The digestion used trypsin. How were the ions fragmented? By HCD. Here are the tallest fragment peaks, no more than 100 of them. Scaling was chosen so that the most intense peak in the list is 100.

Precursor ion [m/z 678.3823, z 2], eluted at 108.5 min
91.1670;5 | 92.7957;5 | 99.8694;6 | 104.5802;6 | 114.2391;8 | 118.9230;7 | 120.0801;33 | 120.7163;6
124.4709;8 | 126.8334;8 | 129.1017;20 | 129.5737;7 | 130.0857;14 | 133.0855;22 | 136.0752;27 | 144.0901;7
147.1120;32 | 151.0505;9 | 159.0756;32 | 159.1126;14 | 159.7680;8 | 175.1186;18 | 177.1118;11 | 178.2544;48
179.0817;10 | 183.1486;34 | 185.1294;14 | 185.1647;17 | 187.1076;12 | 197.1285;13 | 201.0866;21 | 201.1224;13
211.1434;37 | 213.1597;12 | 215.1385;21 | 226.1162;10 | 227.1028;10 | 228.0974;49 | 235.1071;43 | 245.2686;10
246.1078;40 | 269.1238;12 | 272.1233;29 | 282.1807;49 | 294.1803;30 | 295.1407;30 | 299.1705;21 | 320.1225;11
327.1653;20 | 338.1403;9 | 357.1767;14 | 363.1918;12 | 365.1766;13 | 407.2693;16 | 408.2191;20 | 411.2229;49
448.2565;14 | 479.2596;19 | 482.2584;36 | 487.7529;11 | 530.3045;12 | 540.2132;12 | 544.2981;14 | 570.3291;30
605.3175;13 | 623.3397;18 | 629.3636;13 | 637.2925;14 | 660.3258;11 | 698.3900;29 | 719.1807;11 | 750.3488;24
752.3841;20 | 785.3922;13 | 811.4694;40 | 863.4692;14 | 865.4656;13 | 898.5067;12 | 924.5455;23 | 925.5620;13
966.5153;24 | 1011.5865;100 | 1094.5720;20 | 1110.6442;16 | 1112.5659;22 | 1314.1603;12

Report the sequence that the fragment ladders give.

The 2+ precursor ion, m/z 678.3823, has neutral mass 1354.750 Da.

Series: y; read from: C-terminus; start: water plus a proton (19.018):
y1 147.1120: +128.0942 = K
y2 294.1803: +147.0683 = F
y3 407.2693: +113.0890 = L/I
y4 570.3291: +163.0598 = Y
y5 698.3900: +128.0609 = Q
y6 811.4694: +113.0794 = L/I
y7 924.5455: +113.0761 = L/I
y8 1011.5865: +87.0410 = S
y9 1110.6442: +99.0577 = V
MH+ exceeds the last y ion by 245.11, corresponding to an open gap

The b ions, taken from the N-terminus, build up from a proton (1.007):
b2 159.0756: +158.0683 = a gap, perhaps A + S, or G + T
b3 246.1078: +87.0322 = S

That gives (158.0683 Da)SVSLLQYLFK; these steps do not settle the rest. L stands for leucine or isoleucine, which have the same mass.

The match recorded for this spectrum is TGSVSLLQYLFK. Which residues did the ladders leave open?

- TG: calculated 158.069, observed 158.0683
Its calculated mass is 1354.750 Da, and the precursor gives 1354.750.

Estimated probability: 99%
Assigned peaks:
147.1120  y1
294.1803  y2
407.2693  y3
570.3291  y4
698.3900  y5
811.4694  y6
924.5455  y7
1011.5865  y8
1110.6442  y9
159.0756  b2
246.1078  b3
129.1017  y1-H2O
130.0857  y1-NH3
228.0974  b3-H2O
327.1653  b4-H2O
120.0801  immonium F
136.0752  immonium Y